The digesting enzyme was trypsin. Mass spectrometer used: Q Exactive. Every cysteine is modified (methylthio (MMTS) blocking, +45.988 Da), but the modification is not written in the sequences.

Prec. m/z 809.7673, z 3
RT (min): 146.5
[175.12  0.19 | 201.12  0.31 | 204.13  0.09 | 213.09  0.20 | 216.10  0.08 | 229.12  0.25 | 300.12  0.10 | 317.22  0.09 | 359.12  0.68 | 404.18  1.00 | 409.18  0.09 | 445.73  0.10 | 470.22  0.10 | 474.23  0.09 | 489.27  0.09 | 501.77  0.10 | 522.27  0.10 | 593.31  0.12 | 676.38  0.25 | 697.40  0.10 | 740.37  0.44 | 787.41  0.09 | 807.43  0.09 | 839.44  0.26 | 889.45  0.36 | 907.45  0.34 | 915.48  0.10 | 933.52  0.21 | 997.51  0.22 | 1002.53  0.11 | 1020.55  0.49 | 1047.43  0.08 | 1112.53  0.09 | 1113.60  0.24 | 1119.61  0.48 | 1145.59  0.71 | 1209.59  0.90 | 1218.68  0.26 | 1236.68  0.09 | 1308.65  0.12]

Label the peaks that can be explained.
y11 1209.59
y11-CH4SO 1145.59
b9 1020.55
b10 1119.61
y6 740.37
b8-H2O 889.45
b8 907.45
b11 1218.68
y7 839.44
y6-CH4SO 676.38
y9 997.51
internal-PD 213.09
y1 175.12
y12 1308.65
y5 593.31
b9-H2O 1002.53
internal-PDS 300.12
b9-H2O^2+ 501.77
internal-PDSAV 470.22
y4 522.27
y10 1112.53
y3 409.18

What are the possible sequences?
LAQHNIETLVVPDSAVFALM[Oxidation]SR
Certainty: 0.90

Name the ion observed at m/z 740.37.
m/z 740.37 is labelled y6, which refers to the last 6 residues (FALMSR), charge 1+.

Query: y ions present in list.
y1, y3, y4, y5, y6, y7, y9, y10, y11 and y12.

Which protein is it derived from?
Translation initiation factor eIF2B subunit beta (GCD7, P32502), residues 233 to 254.